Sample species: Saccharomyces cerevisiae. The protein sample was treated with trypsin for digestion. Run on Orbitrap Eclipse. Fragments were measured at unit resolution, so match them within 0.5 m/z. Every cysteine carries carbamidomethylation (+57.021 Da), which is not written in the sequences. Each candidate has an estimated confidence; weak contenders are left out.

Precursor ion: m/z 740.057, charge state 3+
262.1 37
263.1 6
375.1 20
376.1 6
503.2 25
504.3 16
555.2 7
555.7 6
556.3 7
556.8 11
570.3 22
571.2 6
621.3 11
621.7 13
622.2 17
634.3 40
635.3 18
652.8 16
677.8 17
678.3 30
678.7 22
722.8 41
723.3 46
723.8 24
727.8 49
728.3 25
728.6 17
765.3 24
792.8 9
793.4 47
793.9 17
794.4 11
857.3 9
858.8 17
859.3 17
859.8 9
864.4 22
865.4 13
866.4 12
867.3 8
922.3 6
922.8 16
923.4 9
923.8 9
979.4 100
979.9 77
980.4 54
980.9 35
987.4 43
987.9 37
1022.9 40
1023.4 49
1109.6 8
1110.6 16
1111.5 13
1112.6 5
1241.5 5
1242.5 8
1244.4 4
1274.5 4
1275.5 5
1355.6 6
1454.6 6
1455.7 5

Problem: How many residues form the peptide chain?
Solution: 19 residues in total.

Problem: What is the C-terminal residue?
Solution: It is arginine (R).

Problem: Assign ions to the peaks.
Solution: 262.1 = y2 +SR | 375.1 = y3 +L | 503.2 = y4 +Q | 634.3 = y5 +M | 765.3 = y6 +M | 864.4 = y7 +V | 987.4 = y17^2 | 570.3 = b5 | 1110.6 = b10 | 555.7 = b10^2 | 1241.5 = b11 +M | 621.7 = b11^2 | 678.3 = b12^2 +L | 727.8 = b13^2 +V | 793.4 = b14^2 +M | 858.8 = b15^2 +M | 922.8 = b16^2 +Q | 1022.9 = b18^2 +LS | 979.4 = b17^2 or b9-H2O | 376.1 = y3 isotope | 571.2 = b5 isotope | 635.3 = y5 isotope | 865.4 = y7 isotope | 1111.5 = b10 isotope

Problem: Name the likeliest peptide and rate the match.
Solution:
1. MNPQVSNIIIMLVMMQLSR (prob. 0.99)

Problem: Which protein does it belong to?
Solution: SRP-independent targeting protein 3 (PHO88, P38264), residues 1 to 19.

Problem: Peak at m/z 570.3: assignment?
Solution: For m/z 570.3, the assignment is b5: the first 5 residues (MNPQV), charge 1+.

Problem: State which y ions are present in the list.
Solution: y2, y3, y4, y5, y6, y7 and y17.